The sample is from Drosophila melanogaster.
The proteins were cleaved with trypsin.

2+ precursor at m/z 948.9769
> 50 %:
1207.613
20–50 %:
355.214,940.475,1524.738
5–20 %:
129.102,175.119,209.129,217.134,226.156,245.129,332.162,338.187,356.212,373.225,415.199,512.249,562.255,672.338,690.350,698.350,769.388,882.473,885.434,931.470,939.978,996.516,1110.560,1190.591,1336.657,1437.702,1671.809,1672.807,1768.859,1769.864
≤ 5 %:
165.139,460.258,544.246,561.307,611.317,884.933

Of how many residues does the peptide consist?
17 residues long.

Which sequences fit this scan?
#1 KPFSTEPNNLASVSSYR - secure, 99%

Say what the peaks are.
y1: 175.12
b2-NH3: 209.13
internal PF-CO: 217.13
b2: 226.16
internal PF: 245.13
internal PFS: 332.16
y2: 338.19
b3-H2O: 355.21
b3: 373.23
b4: 460.26
y4: 512.25
b5: 561.31
internal PFSTE: 562.26
y5: 611.32
b6-H2O: 672.34
b6: 690.35
y6: 698.35
y7: 769.39
y8: 882.47
y16 2+: 884.93
y16 2+ 13C: 885.43
precursor-H2O 2+: 939.98
precursor-NH3 2+: 940.48
y9: 996.52
y10: 1110.56
y11-NH3: 1190.59
y11: 1207.61
y12: 1336.66
y13: 1437.70
y14: 1524.74
y15: 1671.81
y15 13C: 1672.81
y16: 1768.86
y16 13C: 1769.86

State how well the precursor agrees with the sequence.
The error is +0.8 ppm relative to the theoretical m/z of 948.9761.

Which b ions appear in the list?
b2, b3, b4, b5 and b6.